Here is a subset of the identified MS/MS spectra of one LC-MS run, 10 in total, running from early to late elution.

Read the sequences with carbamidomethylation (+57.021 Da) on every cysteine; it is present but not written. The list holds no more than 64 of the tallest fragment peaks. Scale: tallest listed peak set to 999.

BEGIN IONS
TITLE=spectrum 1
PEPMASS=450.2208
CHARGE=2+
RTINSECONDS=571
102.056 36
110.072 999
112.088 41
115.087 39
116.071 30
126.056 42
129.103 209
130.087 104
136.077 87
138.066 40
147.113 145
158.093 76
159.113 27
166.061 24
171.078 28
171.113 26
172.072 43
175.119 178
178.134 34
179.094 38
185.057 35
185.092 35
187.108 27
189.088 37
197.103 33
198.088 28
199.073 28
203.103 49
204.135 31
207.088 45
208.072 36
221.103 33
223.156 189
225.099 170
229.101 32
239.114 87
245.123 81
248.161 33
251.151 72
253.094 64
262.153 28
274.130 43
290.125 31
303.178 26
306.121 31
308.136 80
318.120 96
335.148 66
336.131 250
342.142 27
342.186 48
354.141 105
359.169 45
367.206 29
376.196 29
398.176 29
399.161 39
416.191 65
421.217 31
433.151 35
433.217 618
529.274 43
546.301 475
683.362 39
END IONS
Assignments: a1 at 102.056; imm(H) at 110.072; imm(R-NH3) at 112.088; y1-NH3 at 158.093; IG internal at 171.113; GN internal at 172.072; y1 at 175.119; a2 at 189.088; SH-CO internal at 197.103; b2-H2O at 199.073; SH-H2O internal at 207.088; HI-CO internal at 223.156; SH internal at 225.099; y2-NH3 at 245.123; HI internal at 251.151; y2 at 262.153; b3-H2O at 336.131; y6^2 at 342.186; b3 at 354.141; y3-NH3 at 359.169; y3 at 376.196; y4-NH3 at 416.191; y4 at 433.217; y5-NH3 at 529.274; y5 at 546.301; y6 at 683.362
Possible identities:
1. ESHIGNSR [near certain, 99%]

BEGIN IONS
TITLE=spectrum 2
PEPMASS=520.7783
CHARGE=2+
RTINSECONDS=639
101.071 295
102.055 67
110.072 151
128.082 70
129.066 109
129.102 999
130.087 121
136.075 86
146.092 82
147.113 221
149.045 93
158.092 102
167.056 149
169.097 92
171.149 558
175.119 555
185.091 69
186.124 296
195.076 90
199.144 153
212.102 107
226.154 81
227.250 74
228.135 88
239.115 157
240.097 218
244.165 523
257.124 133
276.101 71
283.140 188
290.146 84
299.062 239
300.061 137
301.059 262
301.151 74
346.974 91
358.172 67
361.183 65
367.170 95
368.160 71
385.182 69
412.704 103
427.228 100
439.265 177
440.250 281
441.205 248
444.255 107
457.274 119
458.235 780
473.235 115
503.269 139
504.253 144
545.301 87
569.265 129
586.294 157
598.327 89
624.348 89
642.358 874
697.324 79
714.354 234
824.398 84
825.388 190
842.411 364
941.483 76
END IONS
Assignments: imm(Q) at 101.071; imm(E) at 102.055; y1-NH3 at 158.092; a2 at 171.149; y1 at 175.119; b2 at 199.144; QPG internal at 283.140; y3 at 361.183; QQQ internal at 385.182; y7-H2O^2 at 412.704; y4-NH3 at 441.205; y4 at 458.235; y5-NH3 at 569.265; y5 at 586.294; y6-NH3 at 697.324; y6 at 714.354; y7-H2O at 824.398; y7-NH3 at 825.388; y7 at 842.411; y8 at 941.483
Possible identities:
1. VVQQQPGER [near certain, 99%]

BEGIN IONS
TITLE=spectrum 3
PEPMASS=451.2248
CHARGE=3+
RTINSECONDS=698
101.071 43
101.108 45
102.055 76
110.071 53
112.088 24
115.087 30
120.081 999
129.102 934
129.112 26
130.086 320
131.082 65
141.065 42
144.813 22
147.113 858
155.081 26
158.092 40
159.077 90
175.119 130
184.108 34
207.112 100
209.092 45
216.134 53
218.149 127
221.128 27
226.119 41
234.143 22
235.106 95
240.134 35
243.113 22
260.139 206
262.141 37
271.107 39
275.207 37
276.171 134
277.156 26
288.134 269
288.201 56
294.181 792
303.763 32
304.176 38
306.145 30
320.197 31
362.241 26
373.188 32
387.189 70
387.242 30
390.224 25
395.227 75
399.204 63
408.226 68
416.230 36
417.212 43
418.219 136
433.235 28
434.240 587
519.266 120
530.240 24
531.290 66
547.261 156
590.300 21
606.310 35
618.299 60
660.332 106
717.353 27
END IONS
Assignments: imm(Q) at 101.071; imm(K) at 101.108; imm(E) at 102.055; imm(R-NH3) at 112.088; imm(F) at 120.081; y1-H2O at 129.102; a1 at 129.112; y1-NH3 at 130.086; y1 at 147.113; y2 at 275.207; b2 at 304.176; y3 at 362.241; a3 at 390.224; b3 at 418.219; a4 at 519.266; b4-NH3 at 530.240; b4 at 547.261; a5 at 590.300; y5 at 606.310; b5 at 618.299
Possible identities:
1. RFNEAQDESKK [near certain, 99%]

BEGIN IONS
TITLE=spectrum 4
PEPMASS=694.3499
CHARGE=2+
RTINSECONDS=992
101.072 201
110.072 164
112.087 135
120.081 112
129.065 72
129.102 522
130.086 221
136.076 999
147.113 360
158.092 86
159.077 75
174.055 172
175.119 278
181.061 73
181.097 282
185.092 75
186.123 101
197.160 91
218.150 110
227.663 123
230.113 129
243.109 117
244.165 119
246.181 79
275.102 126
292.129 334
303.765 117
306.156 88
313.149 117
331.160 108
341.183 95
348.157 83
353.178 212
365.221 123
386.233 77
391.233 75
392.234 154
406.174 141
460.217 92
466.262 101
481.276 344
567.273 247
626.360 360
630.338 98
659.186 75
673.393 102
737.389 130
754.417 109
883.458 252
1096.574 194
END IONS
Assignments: imm(Q) at 101.072; imm(R-NH3) at 112.087; y1-H2O at 129.102; y1-NH3 at 130.086; imm(Y) at 136.076; y1 at 147.113; y2 at 244.165; b2-NH3 at 275.102; b2 at 292.129; b3 at 406.174; y5 at 626.360; y6-NH3 at 737.389; y6 at 754.417; y7 at 883.458; y9 at 1096.574
Possible identities:
1. YQNVEQPERPK [near certain, 99%]

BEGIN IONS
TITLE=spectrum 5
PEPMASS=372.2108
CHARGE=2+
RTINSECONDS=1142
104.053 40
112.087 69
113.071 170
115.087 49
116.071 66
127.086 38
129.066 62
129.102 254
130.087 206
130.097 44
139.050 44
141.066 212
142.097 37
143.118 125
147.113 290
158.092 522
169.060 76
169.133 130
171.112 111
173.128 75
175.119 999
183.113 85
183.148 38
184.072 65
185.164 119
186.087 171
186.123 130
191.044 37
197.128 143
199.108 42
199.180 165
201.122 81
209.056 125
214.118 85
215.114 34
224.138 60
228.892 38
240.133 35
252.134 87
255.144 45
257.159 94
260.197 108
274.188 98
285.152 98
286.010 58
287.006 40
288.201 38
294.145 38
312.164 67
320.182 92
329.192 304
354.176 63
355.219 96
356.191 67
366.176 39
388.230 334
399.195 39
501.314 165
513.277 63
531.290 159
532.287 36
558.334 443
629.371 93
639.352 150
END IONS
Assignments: imm(R-NH3) at 112.087; a2 at 158.092; b2-NH3 at 169.060; y1 at 175.119; b2 at 186.087; a3 at 215.114; y2-NH3 at 257.159; y2 at 274.188; b4 at 356.191; y3 at 388.230; y4 at 501.314; y5 at 558.334; y6 at 629.371
Possible identities:
1. NAGINVR [near certain, 99%]

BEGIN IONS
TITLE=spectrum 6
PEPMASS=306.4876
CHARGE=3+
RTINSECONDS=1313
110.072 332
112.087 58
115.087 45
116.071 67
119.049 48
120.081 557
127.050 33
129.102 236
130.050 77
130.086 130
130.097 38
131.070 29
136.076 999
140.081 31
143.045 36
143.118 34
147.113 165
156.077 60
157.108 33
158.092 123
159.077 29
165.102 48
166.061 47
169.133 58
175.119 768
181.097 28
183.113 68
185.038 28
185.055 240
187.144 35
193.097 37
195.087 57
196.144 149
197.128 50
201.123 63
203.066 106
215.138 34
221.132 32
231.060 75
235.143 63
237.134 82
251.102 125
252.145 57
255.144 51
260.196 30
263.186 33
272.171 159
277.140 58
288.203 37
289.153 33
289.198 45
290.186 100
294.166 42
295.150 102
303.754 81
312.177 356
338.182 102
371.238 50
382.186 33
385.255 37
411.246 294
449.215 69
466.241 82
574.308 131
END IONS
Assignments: imm(H) at 110.072; imm(R-NH3) at 112.087; imm(Y) at 136.076; y1-H2O at 157.108; y1-NH3 at 158.092; y1 at 175.119; a2 at 201.123; DD-CO internal at 203.066; DD internal at 231.060; VH internal at 237.134; y2-H2O at 294.166; y2-NH3 at 295.150; y2 at 312.177; y3 at 411.246; y4 at 574.308
Possible identities:
1. IDDYVHR [near certain, 98%]

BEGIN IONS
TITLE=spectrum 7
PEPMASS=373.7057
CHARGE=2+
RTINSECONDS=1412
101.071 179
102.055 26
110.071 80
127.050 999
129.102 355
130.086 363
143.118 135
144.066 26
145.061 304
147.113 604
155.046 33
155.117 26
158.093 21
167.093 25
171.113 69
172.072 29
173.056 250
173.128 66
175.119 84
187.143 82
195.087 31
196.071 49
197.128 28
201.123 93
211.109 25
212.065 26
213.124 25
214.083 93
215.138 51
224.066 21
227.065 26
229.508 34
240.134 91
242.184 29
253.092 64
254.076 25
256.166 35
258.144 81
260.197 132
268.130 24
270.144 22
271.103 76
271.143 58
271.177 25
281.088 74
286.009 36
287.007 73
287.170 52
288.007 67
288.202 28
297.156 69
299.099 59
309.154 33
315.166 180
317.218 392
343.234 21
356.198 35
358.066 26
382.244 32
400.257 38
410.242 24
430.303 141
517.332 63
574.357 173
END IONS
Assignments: y1-H2O at 129.102; y1-NH3 at 130.086; a2 at 145.061; y1 at 147.113; b2-H2O at 155.046; b2 at 173.056; b3-H2O at 212.065; GSI-H2O internal at 240.134; y2-H2O at 242.184; GSI internal at 258.144; y2 at 260.197; b4-H2O at 299.099; GSIG internal at 315.166; y3 at 317.218; y4 at 430.303; y5 at 517.332; y6 at 574.357
Possible identities:
1. GDGSIGIK [near certain, 99%]

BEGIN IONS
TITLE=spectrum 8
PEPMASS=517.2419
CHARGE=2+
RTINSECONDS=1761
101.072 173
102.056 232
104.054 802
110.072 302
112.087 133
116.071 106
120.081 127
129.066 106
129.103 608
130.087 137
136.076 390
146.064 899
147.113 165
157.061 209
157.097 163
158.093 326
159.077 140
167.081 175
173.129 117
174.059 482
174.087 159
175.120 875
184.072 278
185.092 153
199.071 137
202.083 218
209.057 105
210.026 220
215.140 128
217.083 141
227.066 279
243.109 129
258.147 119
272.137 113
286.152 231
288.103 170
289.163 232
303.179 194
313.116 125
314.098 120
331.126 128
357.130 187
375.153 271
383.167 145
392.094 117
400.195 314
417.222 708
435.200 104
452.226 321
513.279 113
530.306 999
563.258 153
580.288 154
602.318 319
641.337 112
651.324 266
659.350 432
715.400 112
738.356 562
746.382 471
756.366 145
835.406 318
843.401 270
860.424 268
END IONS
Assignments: imm(Q) at 101.072; imm(E) at 102.056; imm(M) at 104.054; imm(R-NH3) at 112.087; a1 at 146.064; y1-NH3 at 158.093; b1 at 174.059; NS-CO internal at 174.087; y1 at 175.120; NS-H2O internal at 184.072; SE-H2O internal at 199.071; NS internal at 202.083; SE internal at 217.083; NQ internal at 243.109; y2-NH3 at 286.152; b2 at 288.103; y2 at 303.179; NSE-H2O internal at 313.116; NSE internal at 331.126; y3-NH3 at 400.195; y3 at 417.222; y4-NH3 at 513.279; y4 at 530.306; y5-H2O at 641.337; y5 at 659.350; y6 at 746.382; y7-NH3 at 843.401; y7 at 860.424
Possible identities:
1. (ac)-MNSEINQR [near certain, 99%]
Probably mixed in: KVTGTDIPSAQYGGR, 3+, precursor 517.27. Ions: y3 at 289.163; y4 at 452.226; y5 at 580.288; b6 at 602.318; y6 at 651.324; b7 at 715.400; y7 at 738.356; y8 at 835.406

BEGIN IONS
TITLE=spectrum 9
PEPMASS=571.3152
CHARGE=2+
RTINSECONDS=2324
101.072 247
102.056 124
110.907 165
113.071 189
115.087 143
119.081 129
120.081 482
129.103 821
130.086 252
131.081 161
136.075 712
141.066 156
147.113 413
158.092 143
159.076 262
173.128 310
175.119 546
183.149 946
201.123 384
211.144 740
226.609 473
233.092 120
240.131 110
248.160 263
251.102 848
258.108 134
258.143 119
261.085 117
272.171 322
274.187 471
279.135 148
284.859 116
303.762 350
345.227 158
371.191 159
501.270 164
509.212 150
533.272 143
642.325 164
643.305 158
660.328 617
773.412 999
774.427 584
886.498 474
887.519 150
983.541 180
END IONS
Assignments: imm(Q) at 101.072; imm(E) at 102.056; a2 at 131.081; b2-H2O at 141.066; y1-NH3 at 158.092; b2 at 159.076; y1 at 175.119; y2 at 274.187; IQE internal at 371.191; y5-H2O at 642.325; y5-NH3 at 643.305; y5 at 660.328; y6 at 773.412; y7 at 886.498; y8 at 983.541
Possible identities:
1. GTPLIQEEVR [near certain, 99%]

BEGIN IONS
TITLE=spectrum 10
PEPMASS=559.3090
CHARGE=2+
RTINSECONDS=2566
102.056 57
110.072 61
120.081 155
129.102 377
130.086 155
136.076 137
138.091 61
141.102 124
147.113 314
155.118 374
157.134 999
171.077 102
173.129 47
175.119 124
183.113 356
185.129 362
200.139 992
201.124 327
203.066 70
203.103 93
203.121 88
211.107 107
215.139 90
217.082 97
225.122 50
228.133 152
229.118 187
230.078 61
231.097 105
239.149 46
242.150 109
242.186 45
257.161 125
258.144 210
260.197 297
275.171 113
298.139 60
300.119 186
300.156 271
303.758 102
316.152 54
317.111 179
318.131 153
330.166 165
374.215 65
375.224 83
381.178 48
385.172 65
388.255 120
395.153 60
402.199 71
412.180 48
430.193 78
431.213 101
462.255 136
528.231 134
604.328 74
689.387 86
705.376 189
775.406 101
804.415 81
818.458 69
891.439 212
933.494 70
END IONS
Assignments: imm(E) at 102.056; y1-H2O at 129.102; y1-NH3 at 130.086; y1 at 147.113; a2 at 157.134; b2 at 185.129; y2-H2O at 257.161; y2-NH3 at 258.144; y2 at 275.171; TSE-H2O internal at 300.119; b3 at 300.156; TSE internal at 318.131; DIT internal at 330.166; y3 at 388.255; ITSE internal at 431.213; y5 at 604.328; y6 at 705.376; y7 at 818.458; y8 at 933.494
Possible identities:
1. ALDITSEIQK [near certain, 99%]
Probably mixed in: NLSDNLSDLK, 2+, precursor 559.79. Ions: b2 at 228.133; y2 at 260.197; y3 at 375.224; b4 at 430.193; y4 at 462.255; y6 at 689.387; y8 at 891.439

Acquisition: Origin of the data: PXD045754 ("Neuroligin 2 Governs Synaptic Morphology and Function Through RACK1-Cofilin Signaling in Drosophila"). Sample source (organism): Drosophila melanogaster. The sample: extract: affinity pull-down. The protease used was trypsin. Spectra were recorded on Q Exactive using HCD fragmentation.